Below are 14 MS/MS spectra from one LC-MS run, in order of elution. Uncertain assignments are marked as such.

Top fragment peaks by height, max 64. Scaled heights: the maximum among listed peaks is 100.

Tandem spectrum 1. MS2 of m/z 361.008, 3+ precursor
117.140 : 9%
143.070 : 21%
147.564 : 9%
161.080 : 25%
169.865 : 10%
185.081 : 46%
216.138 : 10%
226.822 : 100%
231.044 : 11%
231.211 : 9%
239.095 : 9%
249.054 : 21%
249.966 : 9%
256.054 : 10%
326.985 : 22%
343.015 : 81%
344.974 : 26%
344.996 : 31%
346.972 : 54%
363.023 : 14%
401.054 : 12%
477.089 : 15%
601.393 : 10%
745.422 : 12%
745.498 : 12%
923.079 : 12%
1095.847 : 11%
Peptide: no reliable match
Measured neutral mass: 1080.002 Da

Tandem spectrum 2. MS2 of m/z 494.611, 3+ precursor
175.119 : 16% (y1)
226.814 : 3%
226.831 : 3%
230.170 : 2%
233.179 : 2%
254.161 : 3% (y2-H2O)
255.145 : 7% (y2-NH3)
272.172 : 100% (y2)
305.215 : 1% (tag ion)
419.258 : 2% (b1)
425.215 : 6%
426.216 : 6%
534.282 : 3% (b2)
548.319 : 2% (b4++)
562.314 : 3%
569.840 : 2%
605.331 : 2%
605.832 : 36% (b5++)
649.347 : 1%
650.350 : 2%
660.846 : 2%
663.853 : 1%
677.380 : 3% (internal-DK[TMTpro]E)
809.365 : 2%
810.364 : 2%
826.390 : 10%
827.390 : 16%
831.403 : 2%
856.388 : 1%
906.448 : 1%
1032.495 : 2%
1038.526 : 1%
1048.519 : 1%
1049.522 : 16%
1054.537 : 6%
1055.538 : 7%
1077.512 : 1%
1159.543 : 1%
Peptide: [TMTpro]-NDK[TMTpro]EDPR - 0.80 / another sequence or form - 0.20
Measured neutral mass: 1480.811 Da

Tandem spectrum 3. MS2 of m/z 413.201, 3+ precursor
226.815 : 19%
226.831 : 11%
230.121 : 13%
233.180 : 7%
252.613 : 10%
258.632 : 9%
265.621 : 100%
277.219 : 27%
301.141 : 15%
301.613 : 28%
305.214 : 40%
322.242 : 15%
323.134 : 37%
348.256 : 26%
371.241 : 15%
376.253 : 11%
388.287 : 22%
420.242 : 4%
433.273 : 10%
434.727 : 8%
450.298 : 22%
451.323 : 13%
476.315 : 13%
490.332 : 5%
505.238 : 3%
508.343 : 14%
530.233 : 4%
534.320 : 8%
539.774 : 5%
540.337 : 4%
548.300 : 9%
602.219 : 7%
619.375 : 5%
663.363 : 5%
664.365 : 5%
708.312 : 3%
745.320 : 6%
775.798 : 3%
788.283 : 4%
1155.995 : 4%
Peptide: no peptide assigned
Measured neutral mass: 1236.581 Da

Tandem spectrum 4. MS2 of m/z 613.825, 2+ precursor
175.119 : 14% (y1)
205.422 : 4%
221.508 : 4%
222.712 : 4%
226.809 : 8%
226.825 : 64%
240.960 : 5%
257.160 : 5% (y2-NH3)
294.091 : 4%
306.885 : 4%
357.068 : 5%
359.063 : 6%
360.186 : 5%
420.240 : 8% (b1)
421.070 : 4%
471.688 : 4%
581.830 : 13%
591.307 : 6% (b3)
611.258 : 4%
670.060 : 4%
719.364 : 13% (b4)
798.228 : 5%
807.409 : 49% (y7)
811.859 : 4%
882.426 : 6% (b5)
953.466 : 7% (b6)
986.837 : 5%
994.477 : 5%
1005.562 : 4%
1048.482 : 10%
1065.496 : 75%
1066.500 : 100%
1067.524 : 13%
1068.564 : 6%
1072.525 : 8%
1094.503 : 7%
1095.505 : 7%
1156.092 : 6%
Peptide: [TMTpro]-DGNQYAVR - 0.90
Elemental formula: C46[13C]7H84N14[15N]2O17; Monoisotopic mass: 1225.6376 Da; Cleavages seen: 6 of 7; Measured neutral mass: 1225.635 Da

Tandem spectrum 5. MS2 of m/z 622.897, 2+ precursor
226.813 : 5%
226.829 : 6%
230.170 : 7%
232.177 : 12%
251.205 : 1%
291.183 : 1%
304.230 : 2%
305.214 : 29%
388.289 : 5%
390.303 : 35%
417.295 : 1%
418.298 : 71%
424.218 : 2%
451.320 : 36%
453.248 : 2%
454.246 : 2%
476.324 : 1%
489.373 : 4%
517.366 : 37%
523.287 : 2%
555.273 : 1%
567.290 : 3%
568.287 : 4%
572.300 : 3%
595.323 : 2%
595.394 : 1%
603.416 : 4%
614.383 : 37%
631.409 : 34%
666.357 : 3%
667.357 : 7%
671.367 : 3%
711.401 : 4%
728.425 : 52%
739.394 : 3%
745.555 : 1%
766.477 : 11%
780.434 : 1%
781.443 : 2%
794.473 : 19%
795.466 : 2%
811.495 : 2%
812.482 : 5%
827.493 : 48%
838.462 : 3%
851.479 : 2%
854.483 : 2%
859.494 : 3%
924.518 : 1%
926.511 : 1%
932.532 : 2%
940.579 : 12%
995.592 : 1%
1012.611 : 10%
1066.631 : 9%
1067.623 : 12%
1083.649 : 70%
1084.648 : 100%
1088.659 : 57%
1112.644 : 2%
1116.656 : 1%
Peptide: no peptide assigned
Measured neutral mass: 1243.779 Da

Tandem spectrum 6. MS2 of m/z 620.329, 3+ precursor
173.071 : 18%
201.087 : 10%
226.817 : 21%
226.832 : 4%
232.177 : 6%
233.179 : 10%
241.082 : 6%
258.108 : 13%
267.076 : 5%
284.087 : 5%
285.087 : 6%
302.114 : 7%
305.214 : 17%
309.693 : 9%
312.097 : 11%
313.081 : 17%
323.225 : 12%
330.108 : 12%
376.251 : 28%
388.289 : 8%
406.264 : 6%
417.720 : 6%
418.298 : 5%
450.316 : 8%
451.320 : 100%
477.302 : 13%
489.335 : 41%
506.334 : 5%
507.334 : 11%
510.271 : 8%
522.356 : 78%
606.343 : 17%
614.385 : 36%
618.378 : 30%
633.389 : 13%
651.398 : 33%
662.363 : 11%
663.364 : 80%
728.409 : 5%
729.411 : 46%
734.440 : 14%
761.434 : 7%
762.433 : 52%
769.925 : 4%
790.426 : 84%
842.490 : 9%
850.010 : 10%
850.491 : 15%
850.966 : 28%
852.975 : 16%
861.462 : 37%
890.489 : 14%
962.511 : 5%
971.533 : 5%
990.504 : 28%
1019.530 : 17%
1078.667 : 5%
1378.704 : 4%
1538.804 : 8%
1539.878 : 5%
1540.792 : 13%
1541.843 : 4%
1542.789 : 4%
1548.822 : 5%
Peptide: unidentified
Measured neutral mass: 1857.965 Da

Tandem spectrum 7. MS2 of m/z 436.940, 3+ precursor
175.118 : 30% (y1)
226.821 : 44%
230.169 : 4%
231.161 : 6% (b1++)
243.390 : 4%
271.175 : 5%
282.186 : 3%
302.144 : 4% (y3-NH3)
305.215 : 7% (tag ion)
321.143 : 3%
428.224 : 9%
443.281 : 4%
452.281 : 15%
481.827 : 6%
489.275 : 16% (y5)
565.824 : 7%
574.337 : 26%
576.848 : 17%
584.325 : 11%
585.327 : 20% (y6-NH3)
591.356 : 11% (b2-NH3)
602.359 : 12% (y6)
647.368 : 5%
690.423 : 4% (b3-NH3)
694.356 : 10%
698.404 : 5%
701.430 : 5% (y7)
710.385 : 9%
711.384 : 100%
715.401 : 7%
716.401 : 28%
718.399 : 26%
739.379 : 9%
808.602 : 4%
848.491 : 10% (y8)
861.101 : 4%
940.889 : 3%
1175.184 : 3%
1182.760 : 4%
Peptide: [TMTpro]-RFVIGLGSR - 0.95
Elemental formula: C53[13C]7H102N16[15N]2O14; Monoisotopic mass: 1307.7998 Da; Cleavages seen: 5 of 8; Measured neutral mass: 1307.798 Da

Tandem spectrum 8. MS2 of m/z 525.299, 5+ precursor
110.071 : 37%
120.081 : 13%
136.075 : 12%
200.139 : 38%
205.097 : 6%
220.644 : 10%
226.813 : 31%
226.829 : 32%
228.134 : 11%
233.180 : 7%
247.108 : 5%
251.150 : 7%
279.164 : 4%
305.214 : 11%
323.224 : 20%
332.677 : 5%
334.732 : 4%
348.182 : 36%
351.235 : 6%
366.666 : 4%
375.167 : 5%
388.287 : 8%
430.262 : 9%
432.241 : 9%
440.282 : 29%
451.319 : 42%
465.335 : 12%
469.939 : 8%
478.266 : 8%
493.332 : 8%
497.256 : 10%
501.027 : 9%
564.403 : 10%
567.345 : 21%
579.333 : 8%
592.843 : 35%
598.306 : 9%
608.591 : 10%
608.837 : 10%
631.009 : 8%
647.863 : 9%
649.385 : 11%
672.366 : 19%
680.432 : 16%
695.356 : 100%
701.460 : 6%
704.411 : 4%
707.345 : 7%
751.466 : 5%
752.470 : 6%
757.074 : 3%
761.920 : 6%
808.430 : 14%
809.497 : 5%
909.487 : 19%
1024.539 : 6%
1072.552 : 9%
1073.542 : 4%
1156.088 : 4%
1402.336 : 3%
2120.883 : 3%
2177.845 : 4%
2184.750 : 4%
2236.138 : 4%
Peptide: unknown
Measured neutral mass: 2621.459 Da

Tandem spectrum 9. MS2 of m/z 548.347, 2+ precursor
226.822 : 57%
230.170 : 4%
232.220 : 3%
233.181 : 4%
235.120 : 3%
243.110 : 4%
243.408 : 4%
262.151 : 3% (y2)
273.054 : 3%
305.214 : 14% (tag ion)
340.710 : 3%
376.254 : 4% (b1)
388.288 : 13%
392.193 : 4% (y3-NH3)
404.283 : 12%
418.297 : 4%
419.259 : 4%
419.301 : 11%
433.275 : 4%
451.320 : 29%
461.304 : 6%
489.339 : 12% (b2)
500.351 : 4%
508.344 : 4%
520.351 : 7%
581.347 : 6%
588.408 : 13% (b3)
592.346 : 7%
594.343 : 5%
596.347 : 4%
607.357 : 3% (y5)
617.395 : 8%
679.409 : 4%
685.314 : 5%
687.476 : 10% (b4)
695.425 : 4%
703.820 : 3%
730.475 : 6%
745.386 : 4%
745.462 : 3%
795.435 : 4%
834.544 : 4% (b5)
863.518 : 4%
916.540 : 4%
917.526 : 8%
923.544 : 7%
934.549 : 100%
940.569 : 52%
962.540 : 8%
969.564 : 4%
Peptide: [TMTpro]-AIVVFSR - 0.75 / another sequence or form - 0.25
Measured neutral mass: 1094.679 Da

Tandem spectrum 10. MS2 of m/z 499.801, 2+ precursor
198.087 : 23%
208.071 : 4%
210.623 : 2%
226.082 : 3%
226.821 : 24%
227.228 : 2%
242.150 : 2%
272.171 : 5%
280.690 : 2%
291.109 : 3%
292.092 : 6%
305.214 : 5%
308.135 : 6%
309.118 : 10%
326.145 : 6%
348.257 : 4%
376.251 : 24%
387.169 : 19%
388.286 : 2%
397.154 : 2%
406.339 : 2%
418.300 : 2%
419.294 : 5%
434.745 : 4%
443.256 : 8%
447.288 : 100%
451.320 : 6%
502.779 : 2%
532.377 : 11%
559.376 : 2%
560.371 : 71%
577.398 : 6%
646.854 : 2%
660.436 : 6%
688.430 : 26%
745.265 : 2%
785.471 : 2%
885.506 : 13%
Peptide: unidentified
Measured neutral mass: 997.587 Da

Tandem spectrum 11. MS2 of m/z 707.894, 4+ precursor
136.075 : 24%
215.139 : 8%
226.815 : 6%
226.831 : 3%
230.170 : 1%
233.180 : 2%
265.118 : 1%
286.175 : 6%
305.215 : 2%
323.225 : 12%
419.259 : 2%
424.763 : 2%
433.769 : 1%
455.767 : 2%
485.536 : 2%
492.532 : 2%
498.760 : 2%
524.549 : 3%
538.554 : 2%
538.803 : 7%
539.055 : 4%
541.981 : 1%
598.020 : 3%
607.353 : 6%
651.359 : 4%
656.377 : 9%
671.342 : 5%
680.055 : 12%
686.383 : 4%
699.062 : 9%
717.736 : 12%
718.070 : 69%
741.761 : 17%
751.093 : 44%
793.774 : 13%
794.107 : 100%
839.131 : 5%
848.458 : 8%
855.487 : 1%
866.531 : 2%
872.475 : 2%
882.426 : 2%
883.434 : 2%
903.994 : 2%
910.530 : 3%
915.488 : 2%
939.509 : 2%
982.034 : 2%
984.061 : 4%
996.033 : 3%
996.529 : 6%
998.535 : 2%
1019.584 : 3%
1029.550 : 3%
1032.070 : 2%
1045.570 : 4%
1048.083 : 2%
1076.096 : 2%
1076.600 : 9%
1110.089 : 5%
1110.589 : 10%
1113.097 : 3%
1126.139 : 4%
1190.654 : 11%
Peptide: no confident match
Measured neutral mass: 2827.547 Da

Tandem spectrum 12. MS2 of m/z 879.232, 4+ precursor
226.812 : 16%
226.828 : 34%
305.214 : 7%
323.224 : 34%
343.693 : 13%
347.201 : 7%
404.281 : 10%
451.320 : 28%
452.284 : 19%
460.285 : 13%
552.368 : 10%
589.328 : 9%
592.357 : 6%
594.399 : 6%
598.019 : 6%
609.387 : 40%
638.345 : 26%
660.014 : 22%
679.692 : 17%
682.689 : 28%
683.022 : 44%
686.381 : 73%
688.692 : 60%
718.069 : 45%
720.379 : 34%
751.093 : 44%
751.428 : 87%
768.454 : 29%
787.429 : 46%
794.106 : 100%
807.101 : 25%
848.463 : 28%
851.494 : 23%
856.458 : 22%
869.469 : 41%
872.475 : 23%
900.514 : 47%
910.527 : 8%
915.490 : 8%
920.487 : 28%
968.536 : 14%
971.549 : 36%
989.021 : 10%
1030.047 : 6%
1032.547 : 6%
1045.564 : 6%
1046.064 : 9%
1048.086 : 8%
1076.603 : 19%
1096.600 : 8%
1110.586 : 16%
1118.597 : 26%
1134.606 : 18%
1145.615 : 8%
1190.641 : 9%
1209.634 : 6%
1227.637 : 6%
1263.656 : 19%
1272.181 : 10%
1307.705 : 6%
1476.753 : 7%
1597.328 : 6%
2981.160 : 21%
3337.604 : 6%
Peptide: no confident match
Measured neutral mass: 3512.899 Da

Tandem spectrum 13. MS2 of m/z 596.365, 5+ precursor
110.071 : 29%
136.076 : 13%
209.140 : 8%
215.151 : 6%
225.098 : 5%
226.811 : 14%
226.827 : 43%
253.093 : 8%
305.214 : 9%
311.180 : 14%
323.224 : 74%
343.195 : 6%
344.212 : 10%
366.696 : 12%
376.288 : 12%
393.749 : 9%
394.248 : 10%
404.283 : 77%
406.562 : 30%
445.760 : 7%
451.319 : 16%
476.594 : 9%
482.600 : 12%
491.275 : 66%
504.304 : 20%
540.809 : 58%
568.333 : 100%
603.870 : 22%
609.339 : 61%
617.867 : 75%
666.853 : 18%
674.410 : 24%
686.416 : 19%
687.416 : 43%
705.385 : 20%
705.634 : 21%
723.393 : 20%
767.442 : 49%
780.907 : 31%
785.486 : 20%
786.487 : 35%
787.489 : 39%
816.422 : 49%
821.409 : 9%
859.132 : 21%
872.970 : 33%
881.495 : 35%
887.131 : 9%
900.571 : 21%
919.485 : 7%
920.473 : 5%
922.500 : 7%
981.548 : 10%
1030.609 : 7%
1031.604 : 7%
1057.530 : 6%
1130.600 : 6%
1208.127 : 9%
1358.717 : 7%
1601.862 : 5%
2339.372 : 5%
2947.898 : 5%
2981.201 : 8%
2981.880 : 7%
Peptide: no confident match
Measured neutral mass: 2976.789 Da

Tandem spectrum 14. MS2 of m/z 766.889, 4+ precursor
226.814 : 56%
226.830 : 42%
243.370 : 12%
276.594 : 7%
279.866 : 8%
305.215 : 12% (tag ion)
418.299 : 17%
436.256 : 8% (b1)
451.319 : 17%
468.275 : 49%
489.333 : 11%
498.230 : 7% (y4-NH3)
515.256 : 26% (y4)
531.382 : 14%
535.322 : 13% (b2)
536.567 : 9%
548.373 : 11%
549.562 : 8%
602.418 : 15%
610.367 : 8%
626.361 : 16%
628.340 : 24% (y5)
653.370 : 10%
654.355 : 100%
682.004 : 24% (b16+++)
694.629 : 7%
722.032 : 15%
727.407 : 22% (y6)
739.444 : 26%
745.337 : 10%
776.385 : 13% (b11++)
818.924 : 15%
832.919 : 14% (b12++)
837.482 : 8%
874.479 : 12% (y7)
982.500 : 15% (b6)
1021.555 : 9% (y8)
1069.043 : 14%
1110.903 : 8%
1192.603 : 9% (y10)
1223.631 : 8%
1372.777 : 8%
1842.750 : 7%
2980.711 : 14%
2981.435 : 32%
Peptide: [TMTpro]-MVFQDGLFHGDLHAGNFFVLPENR - 0.90
Elemental formula: C135[13C]7H207N35[15N]2O37S; Monoisotopic mass: 3063.5350 Da; Cleavages seen: 11 of 23; Measured neutral mass: 3063.527 Da

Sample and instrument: In terms of species, the sample is from Bdellovibrio bacteriovorus HD100. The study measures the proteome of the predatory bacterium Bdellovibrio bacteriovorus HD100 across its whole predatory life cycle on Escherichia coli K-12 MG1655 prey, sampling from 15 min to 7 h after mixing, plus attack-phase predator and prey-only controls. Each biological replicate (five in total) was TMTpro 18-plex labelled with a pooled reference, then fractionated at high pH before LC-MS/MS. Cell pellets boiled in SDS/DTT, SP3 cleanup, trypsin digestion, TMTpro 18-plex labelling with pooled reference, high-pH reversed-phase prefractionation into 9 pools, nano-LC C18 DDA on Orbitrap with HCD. Digest: trypsin. Acquisition instrument: Orbitrap Fusion Lumos.